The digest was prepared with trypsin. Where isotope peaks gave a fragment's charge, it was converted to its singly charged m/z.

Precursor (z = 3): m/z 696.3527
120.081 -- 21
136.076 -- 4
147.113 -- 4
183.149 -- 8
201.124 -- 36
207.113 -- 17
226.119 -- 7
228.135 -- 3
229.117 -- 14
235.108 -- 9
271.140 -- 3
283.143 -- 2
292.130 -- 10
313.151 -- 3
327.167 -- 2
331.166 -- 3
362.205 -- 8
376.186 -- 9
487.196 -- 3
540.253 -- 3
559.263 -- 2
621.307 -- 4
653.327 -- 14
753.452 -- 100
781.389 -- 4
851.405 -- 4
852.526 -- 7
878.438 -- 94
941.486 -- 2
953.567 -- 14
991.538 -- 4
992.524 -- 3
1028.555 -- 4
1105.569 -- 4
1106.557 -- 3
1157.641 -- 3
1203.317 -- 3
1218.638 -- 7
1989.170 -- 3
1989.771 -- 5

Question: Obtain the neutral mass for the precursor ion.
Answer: (m/z − 1.00728) × 3 = 2086.036 Da.

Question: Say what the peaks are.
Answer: 147.113 [y1] | 362.205 [y3] | 653.327 [y5] | 327.167 [y5(2+)] | 781.389 [y6] | 878.438 [y7] | 991.538 [y8] | 1105.569 [y9] | 1218.638 [y10] | 229.117 [b2] | 376.186 [b3] | 851.405 [b8-H2O] | 201.124 [a2] | 226.119 [internal-PQ] | 228.135 [internal-LN] | 292.130 [internal-QY] | 120.081 [immonium F] | 136.076 [immonium Y]

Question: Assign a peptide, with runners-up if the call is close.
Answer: DIFYSGSVLNLPQYQSQK
Confidence: 99%

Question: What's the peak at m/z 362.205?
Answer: At m/z 362.205: y3, corresponding to the last 3 residues (SQK), charge 1+.

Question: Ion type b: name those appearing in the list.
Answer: b2 and b3.

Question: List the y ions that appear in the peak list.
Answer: y1, y3, y5, y6, y7, y8, y9 and y10.